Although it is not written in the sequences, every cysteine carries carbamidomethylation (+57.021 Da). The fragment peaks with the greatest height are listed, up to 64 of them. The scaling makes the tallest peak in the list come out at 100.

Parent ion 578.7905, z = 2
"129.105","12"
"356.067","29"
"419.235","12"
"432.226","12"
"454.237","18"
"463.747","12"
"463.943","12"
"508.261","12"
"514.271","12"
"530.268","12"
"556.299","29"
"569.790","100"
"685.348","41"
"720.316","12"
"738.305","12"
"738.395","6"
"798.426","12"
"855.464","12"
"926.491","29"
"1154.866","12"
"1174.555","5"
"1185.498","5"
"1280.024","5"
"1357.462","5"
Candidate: ETAGLEHPFR, high, 99%
PTMs: none
Chemical formula: C51H77N15O16
Monoisotopic mass: 1155.5673 Da
Matched intensity: 65%
Backbone bonds with an ion: 7 of 9
Observed mass: 1155.566 Da
Explained peaks:
"129.105","12" (unknown)
"356.067","29" (unknown)
"419.235","12" (y3)
"432.226","12" (unknown)
"454.237","18" (b5-H2O)
"463.747","12" (y8++)
"463.943","12" (unknown)
"508.261","12" (unknown)
"514.271","12" (y9++)
"530.268","12" (unknown)
"556.299","29" (y4)
"569.790","100" (parent-H2O++)
"685.348","41" (y5)
"720.316","12" (unknown)
"738.305","12" (unknown)
"738.395","6" (unknown)
"798.426","12" (y6)
"855.464","12" (y7)
"926.491","29" (y8)
"1154.866","12" (unknown)
"1174.555","5" (unknown)
"1185.498","5" (unknown)
"1280.024","5" (unknown)
"1357.462","5" (unknown)

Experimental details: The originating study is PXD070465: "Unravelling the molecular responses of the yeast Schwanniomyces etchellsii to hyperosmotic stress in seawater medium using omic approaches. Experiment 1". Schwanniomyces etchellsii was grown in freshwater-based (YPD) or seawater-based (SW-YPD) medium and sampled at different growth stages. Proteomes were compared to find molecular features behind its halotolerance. For digestion, trypsin was used. Acquired on TripleTOF 6600+.